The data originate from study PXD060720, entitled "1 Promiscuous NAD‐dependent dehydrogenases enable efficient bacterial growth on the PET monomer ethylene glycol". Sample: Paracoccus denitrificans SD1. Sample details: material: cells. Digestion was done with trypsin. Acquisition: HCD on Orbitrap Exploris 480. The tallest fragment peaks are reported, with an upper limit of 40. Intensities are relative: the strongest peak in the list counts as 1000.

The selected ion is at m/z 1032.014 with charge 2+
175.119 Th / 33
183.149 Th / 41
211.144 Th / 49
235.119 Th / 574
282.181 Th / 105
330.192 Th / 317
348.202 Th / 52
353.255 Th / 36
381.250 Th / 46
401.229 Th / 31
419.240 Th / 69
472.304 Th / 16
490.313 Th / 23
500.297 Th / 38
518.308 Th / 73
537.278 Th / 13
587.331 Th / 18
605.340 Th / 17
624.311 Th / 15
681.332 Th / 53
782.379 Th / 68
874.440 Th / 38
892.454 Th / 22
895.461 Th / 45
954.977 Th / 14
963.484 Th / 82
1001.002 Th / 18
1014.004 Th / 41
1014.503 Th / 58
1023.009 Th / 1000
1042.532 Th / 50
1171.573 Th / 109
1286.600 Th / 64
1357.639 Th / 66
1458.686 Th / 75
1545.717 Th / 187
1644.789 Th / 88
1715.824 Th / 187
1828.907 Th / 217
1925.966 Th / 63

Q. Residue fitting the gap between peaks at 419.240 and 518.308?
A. A difference of 99.068 is observed; it matches valine (V), residue mass 99.068.

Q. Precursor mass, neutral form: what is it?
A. 2062.013 Da. Working: subtract the proton mass 1.00728 from the m/z, then multiply by 2.

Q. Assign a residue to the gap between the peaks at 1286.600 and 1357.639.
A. Measured gap 71.039 versus residue mass 71.037: a match to alanine (A).

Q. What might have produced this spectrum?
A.
1. HPLAVSTADEFLTGSTFNR (confidence 99%)

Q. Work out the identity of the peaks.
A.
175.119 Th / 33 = y1
183.149 Th / 41 = internal PL-CO
211.144 Th / 49 = internal PL
235.119 Th / 574 = b2
282.181 Th / 105 = internal PLA
330.192 Th / 317 = b3-H2O
348.202 Th / 52 = b3
353.255 Th / 36 = unassigned
381.250 Th / 46 = internal PLAV
401.229 Th / 31 = b4-H2O
419.240 Th / 69 = b4
472.304 Th / 16 = unassigned
490.313 Th / 23 = a5
500.297 Th / 38 = b5-H2O
518.308 Th / 73 = b5
537.278 Th / 13 = y4
587.331 Th / 18 = b6-H2O
605.340 Th / 17 = b6
624.311 Th / 15 = y5
681.332 Th / 53 = y6
782.379 Th / 68 = y7
874.440 Th / 38 = b9-H2O
892.454 Th / 22 = b9
895.461 Th / 45 = y8
954.977 Th / 14 = y18-NH3^2
963.484 Th / 82 = y18^2
1001.002 Th / 18 = unassigned
1014.004 Th / 41 = unassigned
1014.503 Th / 58 = unassigned
1023.009 Th / 1000 = parent-H2O^2
1042.532 Th / 50 = y9
1171.573 Th / 109 = y10
1286.600 Th / 64 = y11
1357.639 Th / 66 = y12
1458.686 Th / 75 = y13
1545.717 Th / 187 = y14
1644.789 Th / 88 = y15
1715.824 Th / 187 = y16
1828.907 Th / 217 = y17
1925.966 Th / 63 = y18

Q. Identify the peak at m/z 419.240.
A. The m/z 419.240 peak is b4, meaning the first 4 residues (HPLA), charge 1+.

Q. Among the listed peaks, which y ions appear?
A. y1, y4, y5, y6, y7, y8, y9, y10, y11, y12, y13, y14, y15, y16, y17 and y18.